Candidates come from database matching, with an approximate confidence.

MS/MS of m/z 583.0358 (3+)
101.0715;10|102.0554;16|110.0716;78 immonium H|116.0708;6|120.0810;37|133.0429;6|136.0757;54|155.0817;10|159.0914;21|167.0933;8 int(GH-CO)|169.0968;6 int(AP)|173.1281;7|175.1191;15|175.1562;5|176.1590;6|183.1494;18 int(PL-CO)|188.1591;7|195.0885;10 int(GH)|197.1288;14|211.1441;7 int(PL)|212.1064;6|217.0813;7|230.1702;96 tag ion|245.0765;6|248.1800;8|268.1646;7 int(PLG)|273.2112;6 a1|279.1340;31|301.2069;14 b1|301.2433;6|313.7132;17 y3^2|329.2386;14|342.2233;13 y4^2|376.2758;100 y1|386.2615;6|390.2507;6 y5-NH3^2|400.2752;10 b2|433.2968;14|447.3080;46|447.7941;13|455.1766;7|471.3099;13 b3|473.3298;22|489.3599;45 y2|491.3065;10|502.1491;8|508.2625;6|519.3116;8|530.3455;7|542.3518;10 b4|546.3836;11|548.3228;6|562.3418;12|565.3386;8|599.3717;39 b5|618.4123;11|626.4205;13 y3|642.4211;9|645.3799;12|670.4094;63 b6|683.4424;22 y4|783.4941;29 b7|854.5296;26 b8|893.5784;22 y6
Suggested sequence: [TMT6plex]-AVAAGALAPLGHLK[TMT6plex] - 0.99
Mods: a TMT 6/10/11-plex tag on the N-terminus and a TMT 6/10/11-plex tag on K14
Elemental formula: C75[13C]8H141N19[15N]2O19
Mass error: -3.8 ppm
Intensity explained: 57%
Precursor neutral mass: 1746.086 Da
Order not shown by the fragments: P9-L10

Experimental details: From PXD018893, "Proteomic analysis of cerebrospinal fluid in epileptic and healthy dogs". Sample source (organism): Canis lupus familiaris. Experimental condition: material: cerebrospinal fluid. Enzyme used for proteolysis: trypsin. Spectrometer: Q Exactive Plus.